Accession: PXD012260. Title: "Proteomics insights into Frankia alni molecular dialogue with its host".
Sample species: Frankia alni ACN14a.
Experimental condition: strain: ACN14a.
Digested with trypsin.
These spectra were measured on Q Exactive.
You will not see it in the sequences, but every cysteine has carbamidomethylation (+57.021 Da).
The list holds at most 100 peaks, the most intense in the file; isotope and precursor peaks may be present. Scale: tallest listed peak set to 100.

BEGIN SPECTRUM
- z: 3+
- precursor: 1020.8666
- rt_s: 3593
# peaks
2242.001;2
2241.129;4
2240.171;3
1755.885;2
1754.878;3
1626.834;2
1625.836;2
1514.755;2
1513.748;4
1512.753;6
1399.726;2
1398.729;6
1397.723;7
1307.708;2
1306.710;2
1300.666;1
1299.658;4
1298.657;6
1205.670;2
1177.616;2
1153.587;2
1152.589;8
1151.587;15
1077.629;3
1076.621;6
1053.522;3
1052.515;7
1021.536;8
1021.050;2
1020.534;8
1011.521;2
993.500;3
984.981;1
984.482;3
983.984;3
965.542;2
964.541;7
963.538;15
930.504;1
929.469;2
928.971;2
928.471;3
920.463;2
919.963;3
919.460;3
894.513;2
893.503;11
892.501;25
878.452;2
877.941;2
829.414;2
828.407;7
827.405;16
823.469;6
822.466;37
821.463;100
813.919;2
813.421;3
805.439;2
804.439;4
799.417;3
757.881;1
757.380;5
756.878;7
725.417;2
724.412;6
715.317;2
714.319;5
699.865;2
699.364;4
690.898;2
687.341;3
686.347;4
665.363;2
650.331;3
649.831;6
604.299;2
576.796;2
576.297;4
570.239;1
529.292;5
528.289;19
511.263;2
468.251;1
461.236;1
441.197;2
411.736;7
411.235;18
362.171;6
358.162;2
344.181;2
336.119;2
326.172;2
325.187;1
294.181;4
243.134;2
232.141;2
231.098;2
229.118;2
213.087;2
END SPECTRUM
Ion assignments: 213.09 is int. ET-H2O, 229.12 is int. DL, 231.10 is int. ET, 232.14 is y2, 243.13 is int. LE, 294.18 is int. PPV, 325.19 is int. PGAV, 326.17 is int. LET-H2O, 336.12 is b3, 344.18 is int. LET, 358.16 is int. DLE, 362.17 is int. FVD, 411.24 is y8++, 411.74 is y8++ M+1, 511.26 is y5-NH3, 528.29 is y5, 529.29 is y5 M+1, 576.30 is b12++, 576.80 is b12++ M+1, 649.83 is b13++, 650.33 is b13++ M+1, 699.36 is b14++, 699.87 is b14++ M+1, 714.32 is b7, 715.32 is b7 M+1, 724.41 is y7, 725.42 is y7 M+1, 756.88 is b15++, 757.38 is b15++ M+1, 757.88 is b15++ M+2, 804.44 is y8-NH3, 805.44 is y8-NH3 M+1, 813.42 is b16++, 813.92 is b16++ M+1, 821.46 is y8, 822.47 is y8 M+1, 823.47 is y8 M+2, 827.41 is b8, 828.41 is b8 M+1, 829.41 is b8 M+2, 877.94 is b17++, 892.50 is y9, 893.50 is y9 M+1, 894.51 is y9 M+2, 919.46 is b18-H2O++, 919.96 is b18-H2O++ M+1, 920.46 is b18-H2O++ M+2, 928.47 is b18++, 928.97 is b18++ M+1, 929.47 is b18++ M+2, 963.54 is y10, 964.54 is y10 M+1, 965.54 is y10 M+2, 983.98 is b19-H2O++, 984.48 is b19-H2O++ M+1, 984.98 is b19-H2O++ M+2, 1052.52 is b11, 1053.52 is b11 M+1, 1076.62 is y11, 1077.63 is y11 M+1, 1151.59 is b12, 1152.59 is b12 M+1, 1153.59 is b12 M+2, 1205.67 is y12, 1298.66 is b13, 1299.66 is b13 M+1, 1300.67 is b13 M+2, 1306.71 is y13, 1307.71 is y13 M+1, 1397.72 is b14, 1398.73 is b14 M+1, 1399.73 is b14 M+2, 1512.75 is b15, 1513.75 is b15 M+1, 1514.76 is b15 M+2, 1625.84 is b16, 1626.83 is b16 M+1, 1754.88 is b17, 1755.89 is b17 M+1
Sequence: DGYLAGHIPGAVFVDLETELAAPPVPAQGR
Assignment confidence: 0.99
Elemental formula: C139H214N36O42
Matched intensity: 89%
Bonds covered: 18 of 29
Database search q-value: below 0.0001
Observed mass: 3059.578 Da
Residues whose order the peaks leave open: D1-Y3, L4-H7, P9-A11, P24-V25, P26-Q28, G29-R30